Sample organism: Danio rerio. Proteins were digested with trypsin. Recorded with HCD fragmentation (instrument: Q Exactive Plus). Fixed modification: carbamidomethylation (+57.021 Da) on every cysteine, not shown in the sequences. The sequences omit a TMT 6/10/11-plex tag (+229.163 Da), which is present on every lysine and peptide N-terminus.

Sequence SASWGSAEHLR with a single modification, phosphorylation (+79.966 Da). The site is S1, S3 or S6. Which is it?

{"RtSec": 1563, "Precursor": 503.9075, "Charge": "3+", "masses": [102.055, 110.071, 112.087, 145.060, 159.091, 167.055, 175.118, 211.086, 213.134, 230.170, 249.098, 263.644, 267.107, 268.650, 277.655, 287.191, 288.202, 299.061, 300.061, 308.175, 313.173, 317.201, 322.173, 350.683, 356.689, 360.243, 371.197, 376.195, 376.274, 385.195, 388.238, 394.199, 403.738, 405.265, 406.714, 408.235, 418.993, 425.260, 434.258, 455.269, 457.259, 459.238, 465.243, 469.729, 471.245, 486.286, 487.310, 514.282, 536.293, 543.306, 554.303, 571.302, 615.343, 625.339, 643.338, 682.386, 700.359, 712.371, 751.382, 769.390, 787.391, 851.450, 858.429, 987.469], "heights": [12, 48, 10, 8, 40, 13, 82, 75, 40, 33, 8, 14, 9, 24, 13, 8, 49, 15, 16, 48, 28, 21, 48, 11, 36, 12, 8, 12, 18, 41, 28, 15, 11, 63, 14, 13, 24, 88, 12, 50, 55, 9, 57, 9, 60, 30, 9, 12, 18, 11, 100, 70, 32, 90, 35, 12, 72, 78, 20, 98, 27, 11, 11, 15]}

It is on S3, making the peptide SAS(ph)WGSAEHLR. With the modification on S3 there is a fit to b1+ at 317.201 and b2+ at 388.238; with it on S1 there is not. Modification at S3 explains y7++ at 385.195, y6+ at 712.371 and y7+ at 769.390; modification at S6 does not.

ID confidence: confident
Interpreted peaks: 175.12 -> y1+, 288.20 -> y2+, 425.26 -> y3+, 213.13 -> y3++, 554.30 -> y4+, 277.66 -> y4++, 625.34 -> y5+, 313.17 -> y5++, 712.37 -> y6+, 356.69 -> y6++, 769.39 -> y7+, 385.20 -> y7++, 317.20 -> b1+, 388.24 -> b2+, 408.24 -> y3-NH3+, 536.29 -> y4-H2O+, 268.65 -> y4-H2O++, 751.38 -> y7-H2O+, 376.20 -> y7-H2O++, 469.73 -> y8-NH3++, 457.26 -> b3-H3PO4+, 643.34 -> b4-H3PO4+, 700.36 -> b5-H3PO4+, 787.39 -> b6-H3PO4+, 858.43 -> b7-H3PO4+, 987.47 -> b8-H3PO4+, 360.24 -> a2+, 471.25 -> precursor-H3PO4+++, 145.06 -> internal GS, 249.10 -> internal EH-H2O, 267.11 -> internal EH, 102.06 -> E immonium, 110.07 -> H immonium, 112.09 -> R-NH3 immonium, 159.09 -> W immonium, 230.17 -> tag ion